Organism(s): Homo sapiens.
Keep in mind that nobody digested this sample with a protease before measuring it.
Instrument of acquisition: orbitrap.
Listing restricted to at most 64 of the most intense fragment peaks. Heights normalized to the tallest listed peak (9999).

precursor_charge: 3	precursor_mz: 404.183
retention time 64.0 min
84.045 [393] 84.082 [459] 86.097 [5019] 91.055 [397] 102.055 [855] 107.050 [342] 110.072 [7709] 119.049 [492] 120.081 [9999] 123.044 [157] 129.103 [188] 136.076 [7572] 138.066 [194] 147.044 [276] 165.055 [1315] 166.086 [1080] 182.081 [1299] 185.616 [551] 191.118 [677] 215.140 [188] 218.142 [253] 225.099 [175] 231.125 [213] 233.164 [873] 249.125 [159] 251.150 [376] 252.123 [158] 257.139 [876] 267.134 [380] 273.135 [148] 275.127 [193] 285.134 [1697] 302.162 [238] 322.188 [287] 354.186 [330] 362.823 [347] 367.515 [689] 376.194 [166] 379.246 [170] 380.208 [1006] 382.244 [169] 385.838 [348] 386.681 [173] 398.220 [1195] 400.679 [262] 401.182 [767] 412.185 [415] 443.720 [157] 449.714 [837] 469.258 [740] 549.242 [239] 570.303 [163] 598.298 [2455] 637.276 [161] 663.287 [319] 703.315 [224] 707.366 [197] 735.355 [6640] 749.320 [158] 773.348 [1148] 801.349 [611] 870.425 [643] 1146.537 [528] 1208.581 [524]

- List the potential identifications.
  HFIAEHYM(+15.99)F
Certainty: almost certain, 99%

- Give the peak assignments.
  Imm-E-H2O (84.045), Imm-L/I (86.097), Imm-E (102.055), Imm-H (110.072), Imm-F (120.081), Imm-Y (136.076), y1 (166.086), y2-CH4SO (249.125), a2 (257.139), b2 (285.134), b3-H2O (380.208), b3 (398.220), y3-CH4SO (412.185), b7++ (449.714), b4 (469.258), y4-CH4SO (549.242), a5 (570.303), b5 (598.298), a6 (707.366), b6 (735.355), y6-CH4SO (749.320)

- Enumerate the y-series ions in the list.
  y1.

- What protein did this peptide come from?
  Sphingolipid delta(4)-desaturase DES1 (DEGS1, O15121), residues 228 to 236.